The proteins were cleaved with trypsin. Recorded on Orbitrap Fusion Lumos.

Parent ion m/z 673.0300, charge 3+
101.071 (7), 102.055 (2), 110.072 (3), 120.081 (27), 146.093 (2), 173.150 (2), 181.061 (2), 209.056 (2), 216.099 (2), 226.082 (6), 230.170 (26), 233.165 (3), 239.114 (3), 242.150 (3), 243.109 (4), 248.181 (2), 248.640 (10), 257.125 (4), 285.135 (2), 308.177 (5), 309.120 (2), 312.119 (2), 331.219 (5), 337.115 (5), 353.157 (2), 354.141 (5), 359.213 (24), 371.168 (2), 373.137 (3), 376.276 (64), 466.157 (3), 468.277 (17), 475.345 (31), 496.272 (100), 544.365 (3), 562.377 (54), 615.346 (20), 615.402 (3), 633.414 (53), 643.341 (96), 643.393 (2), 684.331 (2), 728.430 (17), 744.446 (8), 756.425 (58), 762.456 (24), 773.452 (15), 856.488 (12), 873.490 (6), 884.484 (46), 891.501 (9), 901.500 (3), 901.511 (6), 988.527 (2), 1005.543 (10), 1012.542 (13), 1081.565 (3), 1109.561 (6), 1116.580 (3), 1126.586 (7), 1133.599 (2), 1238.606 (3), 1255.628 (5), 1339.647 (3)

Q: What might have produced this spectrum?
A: [TMT6plex]-EHFLQQNEEASVK[TMT6plex]
Probability correct: 0.99

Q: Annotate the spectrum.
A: {"101.07": "Imm-Q", "102.06": "Imm-E", "110.07": "Imm-H", "120.08": "Imm-F", "230.17": "tag ion", "242.15": "int. LQ", "243.11": "int. QN", "248.64": "b2(2+)", "257.13": "int. QQ", "285.14": "int. HF", "331.22": "a1", "359.21": "b1", "371.17": "int. QQN", "373.14": "int. NEE", "376.28": "y1", "468.28": "a2", "475.35": "y2", "496.27": "b2", "544.37": "y3-H2O", "562.38": "y3", "615.35": "a3", "615.40": "y4-H2O", "633.41": "y4", "643.34": "b3", "684.33": "b9-NH3(2+)", "728.43": "a4", "744.45": "y5-H2O", "756.43": "b4", "762.46": "y5", "856.49": "a5", "873.49": "y6-H2O", "884.48": "b5", "891.50": "y6", "1005.54": "y7", "1012.54": "b6", "1109.56": "b7-NH3", "1116.58": "y8-NH3", "1126.59": "b7", "1133.60": "y8", "1238.61": "b8-NH3", "1255.63": "b8"}

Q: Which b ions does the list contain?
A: b1, b2, b3, b4, b5, b6, b7 and b8.

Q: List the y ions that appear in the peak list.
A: y1, y2, y3, y4, y5, y6, y7 and y8.

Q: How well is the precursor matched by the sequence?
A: From the calculated m/z, 673.0300, an error of 0.0 ppm follows.